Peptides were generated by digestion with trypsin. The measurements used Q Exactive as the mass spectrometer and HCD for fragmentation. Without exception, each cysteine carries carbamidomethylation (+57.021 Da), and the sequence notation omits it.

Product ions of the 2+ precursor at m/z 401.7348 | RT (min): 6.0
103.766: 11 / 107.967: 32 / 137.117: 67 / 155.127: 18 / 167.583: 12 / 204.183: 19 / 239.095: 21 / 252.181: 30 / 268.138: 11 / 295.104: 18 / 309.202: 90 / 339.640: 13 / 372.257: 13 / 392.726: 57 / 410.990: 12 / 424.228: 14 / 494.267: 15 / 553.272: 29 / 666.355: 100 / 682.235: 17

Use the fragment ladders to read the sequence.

In neutral form, the 2+ precursor at m/z 401.7348 has a mass of 801.455 Da.

From a start of water plus a proton (19.018), the y ions read from the C-terminal end:
y1 155.127: +136.109 = K(+8.01)
y2 252.181: +97.054 = P
y3 309.202: +57.021 = G
y4 424.228: +115.026 = D
y5 553.272: +129.044 = E
y6 666.355: +113.083 = L/I
Delta mass, final y ion to intact peptide (MH+): 136.11 = K(+8.01)

It matches K(+8)LEDGPK(+8), which is 801.457 Da by calculation. The masses do not tell L from I, so that choice is not read from the ladders.

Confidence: very strong, 99%
Peak annotations: y1-H2O = 137.117, y1 = 155.127, y2 = 252.181, y3 = 309.202, y4 = 424.228, b4 = 494.267, y5 = 553.272, y6 = 666.355